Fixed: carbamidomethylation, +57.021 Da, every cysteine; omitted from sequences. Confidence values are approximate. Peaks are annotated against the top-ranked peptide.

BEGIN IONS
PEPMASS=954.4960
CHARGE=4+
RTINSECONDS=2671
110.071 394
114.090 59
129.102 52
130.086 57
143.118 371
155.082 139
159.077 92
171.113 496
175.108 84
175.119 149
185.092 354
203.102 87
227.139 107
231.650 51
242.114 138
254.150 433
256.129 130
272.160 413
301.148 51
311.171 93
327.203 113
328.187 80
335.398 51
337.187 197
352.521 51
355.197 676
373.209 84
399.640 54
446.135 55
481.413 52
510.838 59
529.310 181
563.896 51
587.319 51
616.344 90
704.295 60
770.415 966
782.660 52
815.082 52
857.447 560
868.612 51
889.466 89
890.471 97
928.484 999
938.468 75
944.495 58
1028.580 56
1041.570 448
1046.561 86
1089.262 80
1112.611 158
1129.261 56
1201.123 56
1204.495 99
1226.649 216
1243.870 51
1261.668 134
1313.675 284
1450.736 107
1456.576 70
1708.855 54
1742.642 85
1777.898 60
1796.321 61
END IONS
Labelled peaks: [(175.119, "y1"), (529.310, "y5"), (616.344, "y6"), (337.187, "y7++"), (770.415, "y8"), (857.447, "y9"), (928.484, "y10"), (1041.570, "y11"), (1112.611, "y12"), (1226.649, "y13"), (1313.675, "y14"), (1450.736, "y15"), (171.113, "b2"), (272.160, "b3"), (373.209, "b4"), (1261.668, "b13"), (254.150, "b3-H2O"), (355.197, "b4-H2O"), (143.118, "a2"), (155.082, "internal PG"), (159.077, "internal AS"), (175.108, "internal TT-CO"), (185.092, "internal SP"), (203.102, "internal TT"), (242.114, "internal PGS"), (256.129, "internal TPG"), (110.071, "immonium H")]
Putative peptide: VATTPGSPSLGRHPGAHQGNLASGLHSNAIASPGSPSLGR with an M+1 precursor
Match probability: 0.80
Alternatives: VATTPGSPSLGRHPGAHQGN(+0.98)LASGLHSNAIASPGSPSLGR (prob. 0.05); something else (prob. 0.15)
The extra dalton could be deamidation or an isotope peak.
Source protein: Tensin-1 (TNS1, Q9HBL0)
Protein's organism: Homo sapiens

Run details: Organism: Homo sapiens. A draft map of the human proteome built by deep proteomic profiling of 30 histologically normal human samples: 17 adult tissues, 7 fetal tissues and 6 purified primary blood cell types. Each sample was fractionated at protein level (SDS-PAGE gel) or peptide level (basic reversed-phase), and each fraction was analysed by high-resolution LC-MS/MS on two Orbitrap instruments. Sample conditions: clinical group: histologically normal; time: adult; material: rectum; extract: basic reversed-phase peptide fractionation; method: basic reversed-phase fractionation, LTQ Orbitrap Elite; fraction: 16. Proteolytic enzyme: trypsin. Fragmentation | HCD.